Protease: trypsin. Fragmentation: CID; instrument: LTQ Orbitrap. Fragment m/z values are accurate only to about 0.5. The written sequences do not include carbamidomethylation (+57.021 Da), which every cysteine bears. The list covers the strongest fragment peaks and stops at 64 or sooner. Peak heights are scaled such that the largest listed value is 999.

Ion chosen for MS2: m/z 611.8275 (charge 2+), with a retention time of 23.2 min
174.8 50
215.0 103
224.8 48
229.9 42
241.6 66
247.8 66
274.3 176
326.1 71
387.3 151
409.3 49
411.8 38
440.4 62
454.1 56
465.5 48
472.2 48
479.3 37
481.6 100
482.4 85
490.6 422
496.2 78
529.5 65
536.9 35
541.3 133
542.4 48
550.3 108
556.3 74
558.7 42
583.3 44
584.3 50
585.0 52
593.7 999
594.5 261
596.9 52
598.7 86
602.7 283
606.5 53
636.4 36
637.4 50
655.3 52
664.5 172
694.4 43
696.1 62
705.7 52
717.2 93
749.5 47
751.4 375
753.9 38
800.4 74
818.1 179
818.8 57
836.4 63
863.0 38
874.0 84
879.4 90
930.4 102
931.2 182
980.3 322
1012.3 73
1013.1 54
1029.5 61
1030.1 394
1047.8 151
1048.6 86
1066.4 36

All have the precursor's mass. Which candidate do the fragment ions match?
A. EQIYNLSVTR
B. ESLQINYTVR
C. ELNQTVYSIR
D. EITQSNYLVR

EITQSNYLVR, labeled D. b and y ion matches: 2 for A, 3 for B, 5 for C and 13 for D.

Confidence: 99%
Annotated peaks: a2 215.0 | y2 274.3 | b3-H2O 326.1 | y3 387.3 | y7++ 440.4 | b4-H2O 454.1 | b4 472.2 | y8++ 490.6 | b5-H2O 541.3 | b5-H2O 13C 542.4 | y4 550.3 | prec-H2O++ 602.7 | b6-H2O 655.3 | y5 664.5 | y6 751.4 | b7 836.4 | y7 879.4 | y8 980.3 | b9 1048.6